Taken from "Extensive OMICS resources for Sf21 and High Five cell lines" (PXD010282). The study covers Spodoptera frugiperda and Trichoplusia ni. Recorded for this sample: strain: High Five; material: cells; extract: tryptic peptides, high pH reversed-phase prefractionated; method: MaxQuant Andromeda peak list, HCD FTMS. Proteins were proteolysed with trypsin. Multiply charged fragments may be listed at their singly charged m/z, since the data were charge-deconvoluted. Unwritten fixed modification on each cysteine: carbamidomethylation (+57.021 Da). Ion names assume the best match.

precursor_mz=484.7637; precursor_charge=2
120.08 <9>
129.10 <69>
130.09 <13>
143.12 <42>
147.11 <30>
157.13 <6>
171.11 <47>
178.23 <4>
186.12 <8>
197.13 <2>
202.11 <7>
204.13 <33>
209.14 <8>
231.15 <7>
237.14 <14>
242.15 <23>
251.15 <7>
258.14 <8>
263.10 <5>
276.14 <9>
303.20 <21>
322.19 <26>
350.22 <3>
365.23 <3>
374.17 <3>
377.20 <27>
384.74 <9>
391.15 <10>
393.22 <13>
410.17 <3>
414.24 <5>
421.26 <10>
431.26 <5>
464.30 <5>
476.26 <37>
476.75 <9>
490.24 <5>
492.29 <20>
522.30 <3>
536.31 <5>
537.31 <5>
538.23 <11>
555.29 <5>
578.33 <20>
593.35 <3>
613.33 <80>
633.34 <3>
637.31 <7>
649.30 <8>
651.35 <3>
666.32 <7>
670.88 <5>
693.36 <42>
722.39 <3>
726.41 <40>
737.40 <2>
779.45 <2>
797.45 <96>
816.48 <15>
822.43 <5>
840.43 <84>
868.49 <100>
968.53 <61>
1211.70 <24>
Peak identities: immonium F at 120.08 | y1-H2O at 129.10 | y1-NH3 at 130.09 | y1 at 147.11 | y2-H2O at 186.12 | y2 at 204.13 | y3 at 303.20 | b3-NH3 at 374.17 | int(FDF) at 410.17 | y4-NH3 at 414.24 | y4 at 431.26 | y5 at 578.33 | b5-NH3 at 649.30 | b5 at 666.32 | y6 at 693.36 | y7 at 840.43
Proposed sequence: KFDFQVGK
Assignment confidence: 0.99
Mods: none
Chemical formula: C46H69N11O12
Neutral mass: 967.513 Da